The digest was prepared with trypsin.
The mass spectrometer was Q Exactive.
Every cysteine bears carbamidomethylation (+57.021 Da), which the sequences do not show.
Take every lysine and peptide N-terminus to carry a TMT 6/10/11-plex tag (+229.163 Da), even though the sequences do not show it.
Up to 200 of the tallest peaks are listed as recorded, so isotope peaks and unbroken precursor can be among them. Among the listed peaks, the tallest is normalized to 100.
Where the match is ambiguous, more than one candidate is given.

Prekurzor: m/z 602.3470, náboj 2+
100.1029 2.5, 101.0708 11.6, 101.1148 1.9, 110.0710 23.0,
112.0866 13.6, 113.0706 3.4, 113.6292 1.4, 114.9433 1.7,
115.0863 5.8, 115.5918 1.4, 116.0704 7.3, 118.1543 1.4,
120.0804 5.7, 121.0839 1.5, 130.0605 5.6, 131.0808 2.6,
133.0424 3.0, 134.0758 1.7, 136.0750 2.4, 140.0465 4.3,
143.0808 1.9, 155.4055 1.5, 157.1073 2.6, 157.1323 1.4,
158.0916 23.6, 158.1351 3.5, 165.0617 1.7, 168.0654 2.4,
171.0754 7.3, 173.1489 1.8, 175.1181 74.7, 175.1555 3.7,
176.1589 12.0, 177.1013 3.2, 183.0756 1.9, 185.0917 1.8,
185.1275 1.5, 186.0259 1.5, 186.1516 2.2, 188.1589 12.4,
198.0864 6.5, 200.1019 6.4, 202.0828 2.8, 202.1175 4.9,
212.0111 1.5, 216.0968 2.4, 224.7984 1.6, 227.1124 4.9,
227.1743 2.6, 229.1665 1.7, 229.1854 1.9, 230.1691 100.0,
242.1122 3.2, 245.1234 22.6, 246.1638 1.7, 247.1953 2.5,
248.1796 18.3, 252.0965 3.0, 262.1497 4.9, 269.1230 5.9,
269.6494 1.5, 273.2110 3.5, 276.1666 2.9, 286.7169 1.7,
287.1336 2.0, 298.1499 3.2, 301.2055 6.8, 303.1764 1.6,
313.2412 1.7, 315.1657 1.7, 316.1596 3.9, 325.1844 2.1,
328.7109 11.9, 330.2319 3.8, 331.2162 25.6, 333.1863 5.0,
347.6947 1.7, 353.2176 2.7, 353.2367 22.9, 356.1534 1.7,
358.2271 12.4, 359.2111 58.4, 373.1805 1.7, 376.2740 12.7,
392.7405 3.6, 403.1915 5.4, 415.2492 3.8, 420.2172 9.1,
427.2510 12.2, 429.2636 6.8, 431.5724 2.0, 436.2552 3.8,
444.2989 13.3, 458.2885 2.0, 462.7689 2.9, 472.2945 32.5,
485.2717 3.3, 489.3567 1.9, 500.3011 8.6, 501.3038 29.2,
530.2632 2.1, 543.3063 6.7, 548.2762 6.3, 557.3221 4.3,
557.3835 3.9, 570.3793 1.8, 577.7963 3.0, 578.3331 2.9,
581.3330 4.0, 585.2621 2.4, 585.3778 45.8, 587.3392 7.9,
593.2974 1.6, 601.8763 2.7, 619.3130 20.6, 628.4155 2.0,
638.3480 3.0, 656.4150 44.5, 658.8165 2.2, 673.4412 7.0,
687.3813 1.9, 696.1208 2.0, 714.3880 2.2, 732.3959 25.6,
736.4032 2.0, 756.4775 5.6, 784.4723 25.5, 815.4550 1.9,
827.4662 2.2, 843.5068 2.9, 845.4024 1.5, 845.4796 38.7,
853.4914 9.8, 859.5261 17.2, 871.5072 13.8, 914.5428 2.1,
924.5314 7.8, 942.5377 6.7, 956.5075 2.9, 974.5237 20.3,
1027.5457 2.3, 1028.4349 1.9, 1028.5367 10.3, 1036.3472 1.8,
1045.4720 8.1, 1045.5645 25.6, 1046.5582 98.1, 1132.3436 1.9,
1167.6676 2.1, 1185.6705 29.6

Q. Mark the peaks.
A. Imm-Q (101.0708), Imm-R-NH3 (112.0866), y1-H2O (157.1073), int LA-CO (157.1323), y1-NH3 (158.0916), y1 (175.1181), int LA (185.1275), int QS-H2O (198.0864), int AQ (200.1019), int QS (216.0968), int IL (227.1743), intact tag (230.1691), y2-NH3 (245.1234), y2 (262.1497), int AQS-H2O (269.1230), int AQS (287.1336), y3-NH3 (316.1596), a1 (331.2162), y3 (333.1863), b1 (359.2111), y4-NH3 (403.1915), y4 (420.2172), a2 (444.2989), b2 (472.2945), y5-H2O (530.2632), y5 (548.2762), a3 (557.3835), b3 (585.3778), y6 (619.3130), a4 (628.4155), b4 (656.4150), y7-H2O (714.3880), y7 (732.3959), a5 (756.4775), b5 (784.4723), y8-H2O (827.4662), a6 (843.5068), y8 (845.4796), b6-H2O (853.4914), b6 (871.5072), a7 (914.5428), b7-H2O (924.5314), b7 (942.5377)

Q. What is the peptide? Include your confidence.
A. EILAQSASR
Reliability: confident
Runners-up: none

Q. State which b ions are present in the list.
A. b1, b2, b3, b4, b5, b6 and b7.

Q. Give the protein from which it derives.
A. Peptidase M24 domain-containing protein (NEMVEDRAFT_v1g171629, A7SKM1), residues 359 to 367.

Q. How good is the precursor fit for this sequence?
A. Error in ppm: -2.3 (calculated m/z 602.3484).

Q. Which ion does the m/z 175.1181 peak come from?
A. m/z 175.1181 is y1: the last residue (R), charge 1+.